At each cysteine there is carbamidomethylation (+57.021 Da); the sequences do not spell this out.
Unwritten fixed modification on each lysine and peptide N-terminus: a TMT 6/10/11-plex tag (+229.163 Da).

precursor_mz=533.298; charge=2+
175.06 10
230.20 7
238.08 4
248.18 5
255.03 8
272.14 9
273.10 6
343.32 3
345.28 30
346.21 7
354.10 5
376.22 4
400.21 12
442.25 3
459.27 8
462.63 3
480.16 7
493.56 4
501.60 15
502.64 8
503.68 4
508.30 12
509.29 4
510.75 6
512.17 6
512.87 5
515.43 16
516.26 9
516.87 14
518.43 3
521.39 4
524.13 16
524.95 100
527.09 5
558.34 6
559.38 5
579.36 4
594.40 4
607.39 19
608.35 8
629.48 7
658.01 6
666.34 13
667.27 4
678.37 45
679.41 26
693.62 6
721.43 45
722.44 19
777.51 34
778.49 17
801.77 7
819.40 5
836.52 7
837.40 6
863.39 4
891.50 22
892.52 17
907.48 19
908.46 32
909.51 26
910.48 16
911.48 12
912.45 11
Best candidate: DYVAVNR, 99%
Modified residues: only the fixed ones
Matched intensity: 42%
Protein match: Histamine H1 receptor (HRH1, P35367)
Protein positions: 320-326
Taxon: Homo sapiens
Ion assignments: y1 175.06; y4 459.27; y4²⁺ 230.20; y5 558.34; y6 721.43; b1 345.28; b2 508.30; b3 607.39; b4 678.37; b5 777.51; b6 891.50; y2-NH3 272.14; y4-NH3 442.25; a3 579.36; p-H2O²⁺ 524.13; b2 M+1 509.29; b3 M+1 608.35; b4 M+1 679.41; y6 M+1 722.44; b5 M+1 778.49

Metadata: Derived from Homo sapiens. The protein sample was treated with trypsin for digestion. Instrument used: Orbitrap Fusion. Fragmentation used: CID. Fragment tolerance: 0.5 m/z.